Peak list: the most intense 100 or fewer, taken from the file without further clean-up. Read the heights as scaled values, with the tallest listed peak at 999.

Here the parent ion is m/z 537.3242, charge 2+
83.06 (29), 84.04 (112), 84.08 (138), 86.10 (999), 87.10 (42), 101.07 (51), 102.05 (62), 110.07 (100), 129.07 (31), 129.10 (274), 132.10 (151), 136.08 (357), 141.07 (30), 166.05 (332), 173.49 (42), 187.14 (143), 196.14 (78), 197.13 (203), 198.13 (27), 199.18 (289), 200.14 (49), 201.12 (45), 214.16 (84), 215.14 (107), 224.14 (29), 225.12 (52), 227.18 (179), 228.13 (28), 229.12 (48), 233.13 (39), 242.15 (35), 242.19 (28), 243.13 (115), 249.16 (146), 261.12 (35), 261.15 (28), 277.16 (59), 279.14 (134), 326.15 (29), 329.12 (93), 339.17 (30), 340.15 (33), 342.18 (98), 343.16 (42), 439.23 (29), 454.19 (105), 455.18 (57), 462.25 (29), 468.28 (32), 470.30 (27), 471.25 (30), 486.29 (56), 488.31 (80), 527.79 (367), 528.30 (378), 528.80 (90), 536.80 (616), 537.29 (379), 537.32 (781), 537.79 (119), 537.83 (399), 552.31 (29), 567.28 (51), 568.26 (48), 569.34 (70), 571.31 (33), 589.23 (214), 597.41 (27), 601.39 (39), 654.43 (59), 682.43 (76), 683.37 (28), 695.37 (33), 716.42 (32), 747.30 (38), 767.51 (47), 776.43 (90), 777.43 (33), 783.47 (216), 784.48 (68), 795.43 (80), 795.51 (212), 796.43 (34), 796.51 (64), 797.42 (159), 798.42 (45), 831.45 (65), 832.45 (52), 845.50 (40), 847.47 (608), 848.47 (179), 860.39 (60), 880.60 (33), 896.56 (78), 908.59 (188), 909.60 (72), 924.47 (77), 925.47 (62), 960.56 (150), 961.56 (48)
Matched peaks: {"166.05": "y_1", "279.14": "y_2", "776.43": "y_6", "847.47": "y_7", "960.56": "y_8", "227.18": "b_2", "569.34": "b_5", "682.43": "b_6", "795.51": "b_7", "908.59": "b_8", "102.05": "y_1-CH4SO", "215.14": "y_2-CH4SO", "597.41": "y_5-CH4SO", "783.47": "y_7-CH4SO", "896.56": "y_8-CH4SO", "552.31": "b_5-NH3", "199.18": "a_2", "654.43": "a_6", "767.51": "a_7", "880.60": "a_8", "537.32": "precursor++", "86.10": "imm L/I", "87.10": "imm L/I isotope", "537.83": "precursor++ isotope", "784.48": "y_7-CH4SO isotope", "796.51": "b_7 isotope", "848.47": "y_7 isotope", "909.60": "b_8 isotope", "961.56": "y_8 isotope"}
Rank 1: ILADRILLM[+15.9949], 0.99
Chemical formula: C48H88N12O13S; Theoretical neutral mass: 1072.6315 Da; Matched intensity: 46%; Cleavages seen: 7 of 8
Probable co-eluting peptide: QLDDLKVEL, charge 2, m/z 536.80; its peaks: y_1 132.10, b_2 242.15, y_2 261.15, y_4 488.31, y_5 601.39, y_6 716.42, y_7 831.45

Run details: Sample source (organism): Homo sapiens. Conditions of this sample: run type: fraction series; strain: SK-N-MC expressing HLA-A*02:01; material: cells; health: Ewing sarcoma; treatment: interferon gamma; dose: 100 IU/mL; time: 24 h; extract: HLA class I peptides (bb7.2 immunoprecipitation); fraction: 4. No enzymatic digestion preceded the measurement of these peptides. The fragmentation method was HCD, and the measurements were made on Orbitrap Fusion.